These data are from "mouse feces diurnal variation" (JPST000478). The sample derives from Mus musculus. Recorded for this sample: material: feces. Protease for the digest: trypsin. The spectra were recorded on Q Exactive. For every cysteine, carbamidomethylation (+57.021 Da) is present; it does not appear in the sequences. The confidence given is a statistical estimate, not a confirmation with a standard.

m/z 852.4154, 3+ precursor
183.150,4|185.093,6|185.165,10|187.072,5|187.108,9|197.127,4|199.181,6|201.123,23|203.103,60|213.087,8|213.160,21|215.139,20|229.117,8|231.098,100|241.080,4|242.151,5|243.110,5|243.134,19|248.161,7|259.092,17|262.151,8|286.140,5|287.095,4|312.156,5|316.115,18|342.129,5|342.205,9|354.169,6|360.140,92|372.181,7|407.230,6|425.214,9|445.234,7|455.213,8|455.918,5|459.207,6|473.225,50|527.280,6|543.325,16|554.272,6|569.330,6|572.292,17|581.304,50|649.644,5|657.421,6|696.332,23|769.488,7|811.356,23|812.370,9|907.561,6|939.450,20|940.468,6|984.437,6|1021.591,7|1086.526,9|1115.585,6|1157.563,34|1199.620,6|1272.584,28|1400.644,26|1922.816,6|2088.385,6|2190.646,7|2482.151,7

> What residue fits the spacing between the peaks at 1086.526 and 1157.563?
The gap comes to 71.037. The residue that fits is alanine (A), residue mass 71.037.

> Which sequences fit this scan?
TEELVLLDNGAGADAFKDDGVYSR
Confidence: 0.99

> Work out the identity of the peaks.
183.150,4 [unassigned]|185.093,6 [unassigned]|185.165,10 [internal-LV-CO]|187.072,5 [internal-AD]|187.108,9 [unassigned]|197.127,4 [unassigned]|199.181,6 [unassigned]|201.123,23 [internal-LD-CO]|203.103,60 [a2]|213.087,8 [b2-H2O]|213.160,21 [internal-LV]|215.139,20 [internal-EL-CO]|229.117,8 [internal-LD]|231.098,100 [b2]|241.080,4 [internal-EE-H2O]|242.151,5 [unassigned]|243.110,5 [internal-NGA]|243.134,19 [internal-EL]|248.161,7 [unassigned]|259.092,17 [internal-EE]|262.151,8 [y2]|286.140,5 [unassigned]|287.095,4 [unassigned]|312.156,5 [unassigned]|316.115,18 [unassigned]|342.129,5 [b3-H2O]|342.205,9 [internal-ELV]|354.169,6 [unassigned]|360.140,92 [b3]|372.181,7 [unassigned]|407.230,6 [unassigned]|425.214,9 [y3]|445.234,7 [unassigned]|455.213,8 [b4-H2O]|455.918,5 [unassigned]|459.207,6 [unassigned]|473.225,50 [b4]|527.280,6 [unassigned]|543.325,16 [unassigned]|554.272,6 [unassigned]|569.330,6 [unassigned]|572.292,17 [b5]|581.304,50 [y5]|649.644,5 [unassigned]|657.421,6 [unassigned]|696.332,23 [y6]|769.488,7 [unassigned]|811.356,23 [y7]|812.370,9 [unassigned]|907.561,6 [unassigned]|939.450,20 [y8]|940.468,6 [unassigned]|984.437,6 [unassigned]|1021.591,7 [unassigned]|1086.526,9 [y9]|1115.585,6 [unassigned]|1157.563,34 [y10]|1199.620,6 [unassigned]|1272.584,28 [y11]|1400.644,26 [y13]|1922.816,6 [unassigned]|2088.385,6 [unassigned]|2190.646,7 [unassigned]|2482.151,7 [unassigned]

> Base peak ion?
m/z 231.098 corresponds to b2, i.e. the first 2 residues (TE), charge 1+.

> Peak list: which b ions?
b2, b3, b4 and b5.

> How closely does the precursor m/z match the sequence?
theoretical_mz=852.4135; error=+2.2 ppm.

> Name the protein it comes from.
Calcium-activated chloride channel regulator 4A (Clca4a, Q6Q473), residues 641 to 664; the same sequence is also encoded elsewhere (other genes: 1).